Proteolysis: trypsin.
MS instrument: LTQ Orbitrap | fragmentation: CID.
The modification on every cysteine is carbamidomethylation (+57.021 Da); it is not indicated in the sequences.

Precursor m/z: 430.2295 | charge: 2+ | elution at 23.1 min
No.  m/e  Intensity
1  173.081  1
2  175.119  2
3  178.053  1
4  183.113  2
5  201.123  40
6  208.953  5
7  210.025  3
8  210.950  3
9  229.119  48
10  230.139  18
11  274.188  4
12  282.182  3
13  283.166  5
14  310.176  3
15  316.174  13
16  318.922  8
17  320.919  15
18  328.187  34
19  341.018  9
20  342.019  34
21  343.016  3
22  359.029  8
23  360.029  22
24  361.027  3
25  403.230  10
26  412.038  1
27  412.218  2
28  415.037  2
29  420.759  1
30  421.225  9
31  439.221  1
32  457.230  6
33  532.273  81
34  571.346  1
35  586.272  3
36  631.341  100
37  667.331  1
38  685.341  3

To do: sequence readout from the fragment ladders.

The precursor ion at m/z 430.2295 carries charge 2+, so its neutral mass is 858.444 Da.

Beginning at water plus a proton (19.018), read the y ions from the C-terminus:
y1 175.119: +156.101 = R
y2 274.188: +99.069 = V
y3 403.230: +129.042 = E
y4 532.273: +129.043 = E
y5 631.341: +99.068 = V
Gap from the last y ion to MH+: 228.11 = a gap (could be D + L/I, or E + V, or M + P, in either order)

b ions in order from the N-terminus, measured from a proton (1.007):
b2 229.119: +228.112 = a gap (could be D + L/I, or E + V, or M + P, in either order)
b3 328.187: +99.068 = V
b4 457.230: +129.043 = E
b5 586.272: +129.042 = E
b6 685.341: +99.069 = V
Spacing between the final b ion and MH+ minus water: 156.10 = R

Partial sequence: {228.112}VEEVR.

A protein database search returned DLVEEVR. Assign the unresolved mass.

DL weighs 228.111, for the gap of 228.112.
Peptide mass: 858.445 Da (calculated).

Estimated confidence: 99%
Identified fragments: 175.119 is y1, 274.188 is y2, 403.230 is y3, 532.273 is y4, 631.341 is y5, 316.174 is y5++, 229.119 is b2, 328.187 is b3, 457.230 is b4, 586.272 is b5, 685.341 is b6, 310.176 is b3-H2O, 439.221 is b4-H2O, 667.331 is b6-H2O, 201.123 is a2, 421.225 is prec-H2O++